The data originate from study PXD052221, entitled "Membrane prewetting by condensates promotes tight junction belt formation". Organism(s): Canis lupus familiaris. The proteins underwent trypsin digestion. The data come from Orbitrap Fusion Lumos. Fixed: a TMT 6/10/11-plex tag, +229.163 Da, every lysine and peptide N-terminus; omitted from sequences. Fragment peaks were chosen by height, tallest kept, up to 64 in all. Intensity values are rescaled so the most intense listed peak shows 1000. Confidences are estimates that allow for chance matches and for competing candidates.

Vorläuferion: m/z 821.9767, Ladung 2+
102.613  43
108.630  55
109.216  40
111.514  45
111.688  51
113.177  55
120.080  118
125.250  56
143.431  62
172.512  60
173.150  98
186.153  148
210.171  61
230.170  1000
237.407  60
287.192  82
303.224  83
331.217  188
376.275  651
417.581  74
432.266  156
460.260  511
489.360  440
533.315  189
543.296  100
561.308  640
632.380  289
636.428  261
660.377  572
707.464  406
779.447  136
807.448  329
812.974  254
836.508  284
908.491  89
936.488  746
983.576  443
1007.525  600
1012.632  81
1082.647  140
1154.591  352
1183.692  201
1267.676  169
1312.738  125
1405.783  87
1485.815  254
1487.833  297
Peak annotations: 230.17 cleaved tag; 936.49 b6; 376.28 y1; 561.31 b3; 1007.53 b7; 660.38 b4; 460.26 b2; 983.58 y6; 489.36 y2; 707.46 y4; 1154.59 b8; 807.45 b5; 632.38 a4; 836.51 y5; 636.43 y3; 812.97 p-H2O++; 1183.69 y8; 533.32 a3; 331.22 b1; 1267.68 b9; 432.27 a2; 1082.65 y7; 779.45 a5; 1312.74 y9; 120.08 Imm-F; 543.30 b3-H2O; 908.49 a6; 303.22 a1
What it could be:
* TETVFEAFLK, 0.99
PTMs: only the fixed ones; Share of listed intensity explained: 85%; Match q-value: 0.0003; Stretches of unproven order: none